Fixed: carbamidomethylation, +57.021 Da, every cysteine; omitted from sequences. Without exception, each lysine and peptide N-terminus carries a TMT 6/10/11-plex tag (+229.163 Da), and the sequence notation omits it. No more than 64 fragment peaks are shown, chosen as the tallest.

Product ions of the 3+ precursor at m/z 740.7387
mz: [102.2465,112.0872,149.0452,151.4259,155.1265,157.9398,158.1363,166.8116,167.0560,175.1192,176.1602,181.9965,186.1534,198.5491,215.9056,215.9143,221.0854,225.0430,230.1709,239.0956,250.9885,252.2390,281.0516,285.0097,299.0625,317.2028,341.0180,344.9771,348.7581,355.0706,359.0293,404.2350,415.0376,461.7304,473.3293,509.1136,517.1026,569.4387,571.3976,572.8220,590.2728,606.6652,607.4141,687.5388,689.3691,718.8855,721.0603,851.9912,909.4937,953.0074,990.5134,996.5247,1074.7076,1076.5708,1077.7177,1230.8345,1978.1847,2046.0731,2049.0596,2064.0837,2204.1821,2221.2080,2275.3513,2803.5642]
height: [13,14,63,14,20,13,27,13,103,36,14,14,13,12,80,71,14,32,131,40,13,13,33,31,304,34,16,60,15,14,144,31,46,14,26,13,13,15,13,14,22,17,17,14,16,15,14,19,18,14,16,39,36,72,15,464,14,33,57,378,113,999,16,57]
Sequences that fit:
1. SSPGNKDKEAPCSR | 0.90
PTMs: only the fixed ones
Molecular formula: C84[13C]12H161N24[15N]3O30S
Precursor error: +0.3 ppm
Matched intensity: 9%
Peaks accounted for: 112.0872 [imm. R-NH3] | 175.1192 [y1] | 230.1709 [whole tag] | 317.2028 [b1] | 404.2350 [b2] | 572.8220 [b7^2+] | 590.2728 [y5] | 1076.5708 [y7]

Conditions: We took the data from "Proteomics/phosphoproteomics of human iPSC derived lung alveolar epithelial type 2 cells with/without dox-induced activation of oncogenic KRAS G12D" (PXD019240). Organism of origin: Homo sapiens. Recorded for this sample: strain: iPSC line with NKX2-1 GFP and SFTPC tdTomato reporters; material: iPSC-derived alveolar epithelial type 2 cells; genotype: doxycycline-inducible KRAS G12D in AAVS1; extract: whole proteome; tmt mix: doxycycline vs vehicle. enzyme=trypsin. Mass spectrometer: Q Exactive HF-X. Fragments with a clear isotope pattern were recalculated as singly charged ions.